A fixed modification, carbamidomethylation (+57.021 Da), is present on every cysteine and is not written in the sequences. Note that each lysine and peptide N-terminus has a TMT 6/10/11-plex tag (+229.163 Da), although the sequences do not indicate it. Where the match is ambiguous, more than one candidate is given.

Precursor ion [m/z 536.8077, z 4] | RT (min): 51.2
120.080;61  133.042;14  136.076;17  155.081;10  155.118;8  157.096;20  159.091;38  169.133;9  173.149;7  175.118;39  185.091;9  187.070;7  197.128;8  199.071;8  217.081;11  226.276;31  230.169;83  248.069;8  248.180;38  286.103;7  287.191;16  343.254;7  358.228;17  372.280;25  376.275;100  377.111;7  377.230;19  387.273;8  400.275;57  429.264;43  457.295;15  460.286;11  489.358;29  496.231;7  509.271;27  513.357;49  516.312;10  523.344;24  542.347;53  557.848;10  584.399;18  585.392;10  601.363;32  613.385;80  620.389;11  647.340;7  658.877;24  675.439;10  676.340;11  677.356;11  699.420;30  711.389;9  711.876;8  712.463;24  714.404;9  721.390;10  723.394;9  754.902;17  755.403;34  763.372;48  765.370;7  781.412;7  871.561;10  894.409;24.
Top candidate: GILADEDSSRPVWLK 0.99
Modifications: only the fixed ones; Chemical formula: C91[13C]8H160N22[15N]2O28; Calculated mass: 2143.2043 Da; Intensity explained: 38%; Organism: Homo sapiens; Measured neutral mass: 2143.202 Da
What each peak is:
m/z 376.275: y1
m/z 489.358: y2
m/z 675.439: y3
m/z 871.561: y5
m/z 557.848: y7^2
m/z 601.363: y8^2
m/z 658.877: y9^2
m/z 723.394: y10^2
m/z 287.191: b1
m/z 400.275: b2
m/z 513.357: b3
m/z 584.399: b4
m/z 699.420: b5
m/z 372.280: a2
m/z 159.091: imm(W)
m/z 230.169: whole tag

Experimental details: This one is from Homo sapiens. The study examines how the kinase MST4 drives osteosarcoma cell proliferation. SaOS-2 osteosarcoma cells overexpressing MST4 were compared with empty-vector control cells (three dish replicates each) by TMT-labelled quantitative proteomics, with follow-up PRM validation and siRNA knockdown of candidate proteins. The sample: strain: SaOS-2; material: osteosarcoma cells; tmt mix: MST4 overexpression and empty vector control, three replicates each. Enzymatic digestion was performed using trypsin. How were the spectra acquired? On Orbitrap Fusion, using HCD.